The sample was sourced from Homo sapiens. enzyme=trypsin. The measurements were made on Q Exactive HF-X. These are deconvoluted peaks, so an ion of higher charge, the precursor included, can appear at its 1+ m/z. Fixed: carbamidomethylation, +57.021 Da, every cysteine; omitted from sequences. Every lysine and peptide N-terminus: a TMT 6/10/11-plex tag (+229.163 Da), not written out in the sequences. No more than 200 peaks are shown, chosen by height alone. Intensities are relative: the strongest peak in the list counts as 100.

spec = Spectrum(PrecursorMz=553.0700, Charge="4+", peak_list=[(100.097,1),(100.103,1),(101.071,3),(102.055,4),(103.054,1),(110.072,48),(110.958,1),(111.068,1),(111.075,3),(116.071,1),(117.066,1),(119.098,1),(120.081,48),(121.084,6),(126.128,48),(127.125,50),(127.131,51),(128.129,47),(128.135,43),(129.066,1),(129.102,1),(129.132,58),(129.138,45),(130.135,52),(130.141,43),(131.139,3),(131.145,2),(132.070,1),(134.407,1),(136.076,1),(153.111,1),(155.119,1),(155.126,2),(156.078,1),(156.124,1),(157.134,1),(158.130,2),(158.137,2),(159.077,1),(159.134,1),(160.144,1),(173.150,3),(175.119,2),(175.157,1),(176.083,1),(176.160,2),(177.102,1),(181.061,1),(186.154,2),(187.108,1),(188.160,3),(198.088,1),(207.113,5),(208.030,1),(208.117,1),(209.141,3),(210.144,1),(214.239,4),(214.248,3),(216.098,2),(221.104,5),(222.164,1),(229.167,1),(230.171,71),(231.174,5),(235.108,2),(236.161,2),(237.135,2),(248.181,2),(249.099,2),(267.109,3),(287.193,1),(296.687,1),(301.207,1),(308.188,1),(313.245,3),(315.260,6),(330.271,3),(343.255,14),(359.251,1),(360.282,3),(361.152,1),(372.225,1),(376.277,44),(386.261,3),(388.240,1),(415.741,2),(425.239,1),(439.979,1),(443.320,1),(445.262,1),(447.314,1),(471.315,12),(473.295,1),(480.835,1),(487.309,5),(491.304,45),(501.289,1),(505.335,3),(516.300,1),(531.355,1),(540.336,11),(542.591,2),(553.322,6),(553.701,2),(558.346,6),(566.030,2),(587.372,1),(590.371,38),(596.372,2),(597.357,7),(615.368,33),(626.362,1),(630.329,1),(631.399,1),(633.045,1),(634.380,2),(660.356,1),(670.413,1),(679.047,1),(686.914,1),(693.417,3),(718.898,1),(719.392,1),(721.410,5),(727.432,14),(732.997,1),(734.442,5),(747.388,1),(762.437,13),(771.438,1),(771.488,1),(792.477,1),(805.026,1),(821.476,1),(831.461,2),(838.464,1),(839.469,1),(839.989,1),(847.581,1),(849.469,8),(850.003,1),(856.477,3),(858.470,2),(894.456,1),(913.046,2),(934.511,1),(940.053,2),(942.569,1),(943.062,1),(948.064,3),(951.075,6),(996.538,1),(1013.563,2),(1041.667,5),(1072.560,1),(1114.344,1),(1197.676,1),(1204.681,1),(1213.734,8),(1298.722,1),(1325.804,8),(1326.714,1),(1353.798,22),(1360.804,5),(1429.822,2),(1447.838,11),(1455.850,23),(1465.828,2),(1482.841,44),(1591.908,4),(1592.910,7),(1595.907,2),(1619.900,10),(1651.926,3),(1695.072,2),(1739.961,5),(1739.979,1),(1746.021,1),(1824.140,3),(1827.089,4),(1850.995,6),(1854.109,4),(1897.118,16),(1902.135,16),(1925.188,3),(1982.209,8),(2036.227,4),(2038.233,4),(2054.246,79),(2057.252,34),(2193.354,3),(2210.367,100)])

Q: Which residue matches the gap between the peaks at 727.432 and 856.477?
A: The interval measures 129.045 and matches glutamate (E), residue mass 129.043.

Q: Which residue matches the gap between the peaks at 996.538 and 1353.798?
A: Between the peaks lies a gap of 357.260, matching lysine (K) with a TMT 6/10/11-plex tag, for which the residue mass is 357.258.

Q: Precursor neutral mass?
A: Multiplying (m/z − 1.00728) by 4 gives a neutral mass of 2208.251 Da.

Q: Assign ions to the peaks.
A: 230.171 whole tag, 129.132 reporter, 130.135 reporter, 127.131 reporter, 127.125 reporter, 120.081 immonium F, 110.072 immonium H, 126.128 reporter, 128.129 reporter, 491.304 y2, 129.138 reporter, 1482.841 b9, 376.277 y1, 128.135 reporter, 130.141 reporter, 590.371 y3, 615.368 b4, 1353.798 b8, 343.255 b1, 727.432 y4, 762.437 b5, 471.315 b2, 1447.838 y8, 540.336 b3-H2O, 1619.900 b10, 849.469 b6, 1213.734 y6, 1325.804 a8, 597.357 b4-H2O, 558.346 b3, 315.260 a1, 121.084 immonium F 13C, 231.174 whole tag 13C, 207.113 int(FS-CO), 487.309 int(KE), 721.410 int(SFKE), 1360.804 y7, 734.442 a5, 102.055 immonium E, 1591.908 a10, 856.477 y5, 131.139 reporter, 111.075 immonium H 13C, 101.071 immonium Q, 1651.926 y10, 505.335 int(FK), 209.141 int(HV-CO), 267.109 int(EH), 831.461 b6-H2O, 237.135 int(HV), 235.108 int(FS), 131.145 reporter, 1429.822 y8-H2O, 634.380 int(FKE), 249.099 int(EH-H2O), 216.098 int(QS), 587.372 a4, 443.320 a2, 359.251 y1-NH3, 198.088 int(QS-H2O), 821.476 a6, 473.295 y2-H2O, 996.538 b7, 771.438 int(FKEH), 839.469 y5-H2O 13C, 838.464 y5-H2O, 208.117 int(FS-CO) 13C, 210.144 int(HV-CO) 13C

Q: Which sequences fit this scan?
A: IQSGFSFKEHVDK
ID confidence: very strong

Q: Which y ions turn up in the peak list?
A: y1, y2, y3, y4, y5, y6, y7, y8 and y10.

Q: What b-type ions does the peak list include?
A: b1, b2, b3, b4, b5, b6, b7, b8, b9 and b10.